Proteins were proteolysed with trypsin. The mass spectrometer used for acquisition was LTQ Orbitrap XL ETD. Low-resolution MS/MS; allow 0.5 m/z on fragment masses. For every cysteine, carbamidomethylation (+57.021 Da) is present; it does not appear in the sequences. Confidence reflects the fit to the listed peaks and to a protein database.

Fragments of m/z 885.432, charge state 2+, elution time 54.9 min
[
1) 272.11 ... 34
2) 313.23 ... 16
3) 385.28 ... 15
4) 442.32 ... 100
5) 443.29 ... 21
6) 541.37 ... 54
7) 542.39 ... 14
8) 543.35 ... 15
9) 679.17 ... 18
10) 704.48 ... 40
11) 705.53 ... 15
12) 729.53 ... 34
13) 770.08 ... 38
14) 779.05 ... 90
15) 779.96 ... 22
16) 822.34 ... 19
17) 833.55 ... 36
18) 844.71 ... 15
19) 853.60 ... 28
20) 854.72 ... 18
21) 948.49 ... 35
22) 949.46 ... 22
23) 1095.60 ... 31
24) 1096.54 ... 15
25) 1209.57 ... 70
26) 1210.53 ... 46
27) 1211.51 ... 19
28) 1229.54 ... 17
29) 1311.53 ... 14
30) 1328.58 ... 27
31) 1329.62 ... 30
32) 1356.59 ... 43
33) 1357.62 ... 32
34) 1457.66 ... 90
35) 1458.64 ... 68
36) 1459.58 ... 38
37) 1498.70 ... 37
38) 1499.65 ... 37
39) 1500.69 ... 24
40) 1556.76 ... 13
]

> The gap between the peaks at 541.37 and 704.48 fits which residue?
Here the gap is 163.11, a match for tyrosine (Y) with its residue mass of 163.06.

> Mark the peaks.
y2 272.11
b3 313.23
y3 385.28
y4 442.32
y4 isotope 443.29
y5 541.37
y5 isotope 542.39
b5-H2O 543.35
y11++ 679.17
y6 704.48
y6 isotope 705.53
y12++ 729.53
y13++ 779.05
b7 822.34
y7 833.55
y8 948.49
y8 isotope 949.46
y9 1095.60
y9 isotope 1096.54
y10 1209.57
y10 isotope 1210.53
b10 1229.54
b11-NH3 1311.53
b11 1328.58
y11 1356.59
y11 isotope 1357.62
y12 1457.66
y12 isotope 1458.64
b13 1498.70
b13 isotope 1499.65
y13 1556.76

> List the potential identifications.
1. NVVTFNM[Oxidation]DEYVGLPR [near certain, 99%]

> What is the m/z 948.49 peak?
m/z 948.49 is y8: the last 8 residues (DEYVGLPR), charge 1+.

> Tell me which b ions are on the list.
b3, b7, b10, b11 and b13.

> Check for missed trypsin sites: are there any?
No missed cleavages.

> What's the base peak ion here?
That's y4 at m/z 442.32, in other words the last 4 residues (GLPR), charge 1+.